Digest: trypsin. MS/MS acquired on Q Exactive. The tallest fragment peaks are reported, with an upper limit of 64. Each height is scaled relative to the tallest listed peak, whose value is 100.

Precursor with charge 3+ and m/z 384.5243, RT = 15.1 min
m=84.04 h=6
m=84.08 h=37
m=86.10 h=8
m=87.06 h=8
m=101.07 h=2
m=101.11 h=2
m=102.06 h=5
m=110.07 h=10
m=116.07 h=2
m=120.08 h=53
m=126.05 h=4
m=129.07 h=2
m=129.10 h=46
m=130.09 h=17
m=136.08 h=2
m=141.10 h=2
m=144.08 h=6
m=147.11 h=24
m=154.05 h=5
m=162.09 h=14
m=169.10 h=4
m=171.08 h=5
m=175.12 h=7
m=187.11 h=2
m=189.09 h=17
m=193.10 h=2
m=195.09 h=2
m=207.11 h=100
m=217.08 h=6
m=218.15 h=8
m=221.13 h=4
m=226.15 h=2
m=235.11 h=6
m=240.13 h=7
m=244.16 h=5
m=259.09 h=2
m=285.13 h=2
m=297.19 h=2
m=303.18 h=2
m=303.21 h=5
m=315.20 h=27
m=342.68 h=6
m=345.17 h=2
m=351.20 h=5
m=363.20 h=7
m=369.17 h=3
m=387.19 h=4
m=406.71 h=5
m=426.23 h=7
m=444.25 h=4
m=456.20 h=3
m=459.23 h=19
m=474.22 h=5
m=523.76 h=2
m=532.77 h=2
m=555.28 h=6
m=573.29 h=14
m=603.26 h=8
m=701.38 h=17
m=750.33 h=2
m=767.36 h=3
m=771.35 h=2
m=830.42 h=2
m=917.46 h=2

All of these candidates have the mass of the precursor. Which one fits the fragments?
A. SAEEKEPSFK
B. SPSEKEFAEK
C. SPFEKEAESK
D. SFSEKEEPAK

D (SFSEKEEPAK). How many b and y ions match? 3 for A, 2 for B, 2 for C and 12 for D.

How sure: very strong
Fragment ions: {"a2": 207.11, "immonium F": 120.08, "y1-18": 129.10, "immonium K-17": 84.08, "y3": 315.20, "y1": 147.11, "y8^2": 459.23, "SE-28 internal": 189.09, "y6": 701.38, "y1-17": 130.09, "y5": 573.29, "y2": 218.15, "y4-18": 426.23, "b2": 235.11, "immonium E-18": 84.04, "y5-18": 555.28, "SE internal": 217.08, "y6-17^2": 342.68, "y7-18^2": 406.71, "immonium E": 102.06, "y6^2": 351.20, "SEKE internal": 474.22, "PA internal": 169.10, "EKE internal": 387.19, "y4": 444.25, "EKE-18 internal": 369.17, "y7": 830.42, "PA-28 internal": 141.10, "y9^2": 532.77, "y3-18": 297.19, "immonium K": 101.11, "EE internal": 259.09, "y8": 917.46, "y9-18^2": 523.76, "SEK internal": 345.17}